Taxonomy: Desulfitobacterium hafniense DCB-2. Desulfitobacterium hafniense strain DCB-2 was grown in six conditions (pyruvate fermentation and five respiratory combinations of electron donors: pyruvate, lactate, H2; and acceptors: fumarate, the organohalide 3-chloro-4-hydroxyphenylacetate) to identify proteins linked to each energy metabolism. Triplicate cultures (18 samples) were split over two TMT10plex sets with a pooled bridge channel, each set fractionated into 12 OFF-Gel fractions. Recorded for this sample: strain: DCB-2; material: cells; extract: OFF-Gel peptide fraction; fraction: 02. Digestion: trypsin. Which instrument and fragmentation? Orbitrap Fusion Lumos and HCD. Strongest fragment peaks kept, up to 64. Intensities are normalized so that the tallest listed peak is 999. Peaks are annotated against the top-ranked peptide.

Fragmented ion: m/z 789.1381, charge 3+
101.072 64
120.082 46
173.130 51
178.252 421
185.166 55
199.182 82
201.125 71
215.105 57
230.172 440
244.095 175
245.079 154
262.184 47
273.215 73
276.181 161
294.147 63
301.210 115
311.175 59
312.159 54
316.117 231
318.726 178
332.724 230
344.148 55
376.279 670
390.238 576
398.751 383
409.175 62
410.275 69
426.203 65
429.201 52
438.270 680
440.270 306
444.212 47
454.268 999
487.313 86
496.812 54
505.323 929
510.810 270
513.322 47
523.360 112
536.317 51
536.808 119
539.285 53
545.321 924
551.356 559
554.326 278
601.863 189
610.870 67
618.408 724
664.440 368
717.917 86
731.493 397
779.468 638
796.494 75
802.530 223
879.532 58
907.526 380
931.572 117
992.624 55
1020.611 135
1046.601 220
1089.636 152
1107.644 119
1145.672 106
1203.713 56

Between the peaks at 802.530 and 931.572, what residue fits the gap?
The residue matching the gap of 129.042 is glutamate (E), residue mass 129.043.

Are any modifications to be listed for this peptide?
The answer is yes: a TMT 6/10/11-plex tag on the N-terminus and a TMT 6/10/11-plex tag on K17.

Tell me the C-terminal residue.
The residue is lysine (K).

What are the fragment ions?
376.279 y1 +K(+229.16), 505.323 y2 +E, 618.408 y3 +I, 731.493 y4 +L, 802.530 y5 +A, 931.572 y6 +E, 1046.601 y7 +D, 1145.672 y8 +V, 301.210 b1 +(+229.16)-A, 438.270 b2 +H, 551.356 b3 +L, 276.181 b3++, 664.440 b4 +I, 332.724 b4++, 779.468 b5 +D, 390.238 b5++, 907.526 b6 +Q, 454.268 b6++, 1020.611 b7 +L, 510.810 b7++, 1107.644 b8 +S, 554.326 b8++, 610.870 b9++ +L, 717.917 b11++ +VD, 487.313 y2-H2O, 1089.636 b8-H2O, 545.321 b8-H2O++, 1203.713 b9-NH3, 601.863 b9-H2O++, 273.215 a1, 410.275 a2, 523.360 a3, 879.532 a6, 992.624 a7, 173.130 int. LS-CO, 201.125 int. LS, 215.105 int. VD, 244.095 int. DQ, 245.079 int. DE, 316.117 int. DEA, 344.148 int. VDE, 429.201 int. DEAL, 444.212 int. DQLS, 101.072 imm. Q, 230.172 intact tag

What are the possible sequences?
(+229.16)-AHLIDQLSLVDEALIEK(+229.16)
Conf.: 0.99
Other candidates: none in contention